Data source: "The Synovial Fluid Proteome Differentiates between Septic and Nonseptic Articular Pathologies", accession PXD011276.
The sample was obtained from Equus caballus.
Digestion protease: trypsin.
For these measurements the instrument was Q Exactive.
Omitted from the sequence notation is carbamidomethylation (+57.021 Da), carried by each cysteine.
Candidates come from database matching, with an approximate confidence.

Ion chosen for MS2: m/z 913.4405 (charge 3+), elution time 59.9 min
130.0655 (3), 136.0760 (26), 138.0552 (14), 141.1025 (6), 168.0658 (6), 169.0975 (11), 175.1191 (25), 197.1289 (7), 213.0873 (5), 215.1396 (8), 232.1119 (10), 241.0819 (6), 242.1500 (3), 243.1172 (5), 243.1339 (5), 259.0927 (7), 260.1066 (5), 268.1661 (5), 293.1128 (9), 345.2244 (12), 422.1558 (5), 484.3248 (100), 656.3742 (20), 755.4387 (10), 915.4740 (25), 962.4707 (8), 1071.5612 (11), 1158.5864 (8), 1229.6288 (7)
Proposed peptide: LEGDMATIQVYEETSGVCVGDPVLR - 90%
Mods: only the fixed ones
Chemical formula: C116H188N30O42S2
Monoisotopic mass: 2737.2939 Da
Precursor mass error: +2.1 ppm
Matched intensity: 79%
Cleavages seen: 8 of 24
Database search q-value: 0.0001
Observed mass: 2737.300 Da
Order not shown by the fragments: L1-E2, G3-T14, G16-V17, G20-D21, P22-L24
Assignments: immonium Y at 136.0760; y1+ at 175.1191; internal-PV at 197.1289; internal-DP at 213.0873; a2+ at 215.1396; internal-VC-CO at 232.1119; internal-EE-H2O at 241.0819; internal-IQ at 242.1500; b2+ at 243.1339; internal-EE at 259.0927; internal-VC at 260.1066; internal-YE at 293.1128; internal-YEE at 422.1558; y4+ at 484.3248; y6+ at 656.3742; y7+ at 755.4387; y8+ at 915.4740; y10+ at 1071.5612; y11+ at 1158.5864